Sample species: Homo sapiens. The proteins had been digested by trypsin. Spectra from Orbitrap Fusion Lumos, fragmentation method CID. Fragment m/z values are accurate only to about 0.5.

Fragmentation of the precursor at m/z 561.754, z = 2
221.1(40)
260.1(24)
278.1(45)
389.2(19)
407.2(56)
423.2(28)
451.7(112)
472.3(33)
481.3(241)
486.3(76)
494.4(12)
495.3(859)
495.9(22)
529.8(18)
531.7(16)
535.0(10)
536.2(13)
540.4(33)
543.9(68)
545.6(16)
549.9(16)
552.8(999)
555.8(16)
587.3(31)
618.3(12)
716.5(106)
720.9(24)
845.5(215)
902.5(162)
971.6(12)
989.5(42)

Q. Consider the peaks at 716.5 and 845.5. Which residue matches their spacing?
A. The gap amounts to 129.0; the matching residue is glutamate (E) at residue mass 129.0.

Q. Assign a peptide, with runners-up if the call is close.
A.
- [TMT6plex]-ELDEEGSD (confident, 99%)

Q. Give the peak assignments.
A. 552.8 (p-H2O²⁺) | 845.5 (b5) | 902.5 (b6) | 716.5 (b4) | 407.2 (y4) | 278.1 (y3) | 989.5 (b7) | 221.1 (y2) | 472.3 (b2) | 587.3 (b3) | 260.1 (y3-H2O) | 389.2 (y4-H2O)

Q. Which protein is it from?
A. Protein cholesin (CHLSN, Q9BRJ6), residues 169 to 176.

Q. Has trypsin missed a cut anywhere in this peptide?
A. It has none.

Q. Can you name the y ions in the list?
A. y2, y3 and y4.